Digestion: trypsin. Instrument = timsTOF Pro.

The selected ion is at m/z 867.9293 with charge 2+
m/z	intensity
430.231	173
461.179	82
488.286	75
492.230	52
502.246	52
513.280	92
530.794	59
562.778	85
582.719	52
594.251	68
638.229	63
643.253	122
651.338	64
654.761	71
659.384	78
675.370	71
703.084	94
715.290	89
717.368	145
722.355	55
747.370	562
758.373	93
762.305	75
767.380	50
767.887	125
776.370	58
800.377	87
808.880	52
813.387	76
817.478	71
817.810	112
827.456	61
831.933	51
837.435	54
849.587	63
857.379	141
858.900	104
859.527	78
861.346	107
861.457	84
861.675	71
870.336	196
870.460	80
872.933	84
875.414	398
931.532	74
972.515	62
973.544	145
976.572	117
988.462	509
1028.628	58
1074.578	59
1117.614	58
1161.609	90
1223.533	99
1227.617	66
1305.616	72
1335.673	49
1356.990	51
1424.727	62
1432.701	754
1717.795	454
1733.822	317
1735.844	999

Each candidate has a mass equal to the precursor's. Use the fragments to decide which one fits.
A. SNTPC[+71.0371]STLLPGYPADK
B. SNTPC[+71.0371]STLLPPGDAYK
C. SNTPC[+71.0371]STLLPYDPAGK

Candidate A: SNTPC[+71.0371]STLLPGYPADK.

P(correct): 90%
Assignments: 430.23 y4, 643.25 b6-H2O, 747.37 y7, 758.37 y14-H2O 2+, 762.31 b7, 767.38 y14 2+, 857.38 b8-H2O, 858.90 precursor-H2O 2+, 973.54 y9, 988.46 b9, 1074.58 y10, 1161.61 y11, 1305.62 b12, 1335.67 y12, 1432.70 y13